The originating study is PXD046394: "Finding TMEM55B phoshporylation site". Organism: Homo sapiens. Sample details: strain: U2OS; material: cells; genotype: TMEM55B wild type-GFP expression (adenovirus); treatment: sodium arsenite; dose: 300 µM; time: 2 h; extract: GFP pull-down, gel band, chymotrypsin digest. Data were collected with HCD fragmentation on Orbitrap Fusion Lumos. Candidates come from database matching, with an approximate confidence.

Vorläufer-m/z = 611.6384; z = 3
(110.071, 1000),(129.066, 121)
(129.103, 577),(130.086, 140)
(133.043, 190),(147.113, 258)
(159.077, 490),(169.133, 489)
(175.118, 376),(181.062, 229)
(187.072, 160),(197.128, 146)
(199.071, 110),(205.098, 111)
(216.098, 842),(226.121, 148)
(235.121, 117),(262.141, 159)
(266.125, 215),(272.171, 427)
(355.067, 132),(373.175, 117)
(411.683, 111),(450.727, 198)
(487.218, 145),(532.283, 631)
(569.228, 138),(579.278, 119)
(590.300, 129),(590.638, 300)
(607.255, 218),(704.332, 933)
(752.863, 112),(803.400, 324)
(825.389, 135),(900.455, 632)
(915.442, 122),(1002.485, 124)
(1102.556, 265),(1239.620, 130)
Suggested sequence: SQLGAHHTTPVGDGAAGTR
ID confidence: 99%
Mods: none | Chemical formula: C75H121N27O27 | Theoretical neutral mass: 1831.8925 Da | Error: +0.5 ppm | Bond coverage: 9 of 18 | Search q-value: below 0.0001 | From protein: Transmembrane protein 41B (TMEM41B, Q5BJD5) | Location: 10-28 | Species: Homo sapiens | Order not shown by the fragments: S1-Q2, G4-H6, G12-D13, G14-T18
What each peak is:
175.118	y(1)+ +R
532.283	y(6)+
704.332	y(8)+ +GD
803.400	y(9)+ +V
900.455	y(10)+ +P
450.727	y(10)++
1102.556	y(12)+ +TT
1239.620	y(13)+ +H
752.863	y(16)++ +GAH
216.098	b(2)+ +SQ
199.071	b(2)-NH3+
915.442	b(9)-H2O+
129.066	int. GA
159.077	int. GT
169.133	int. PV-CO
197.128	int. PV
266.125	int. GAH
110.071	H immonium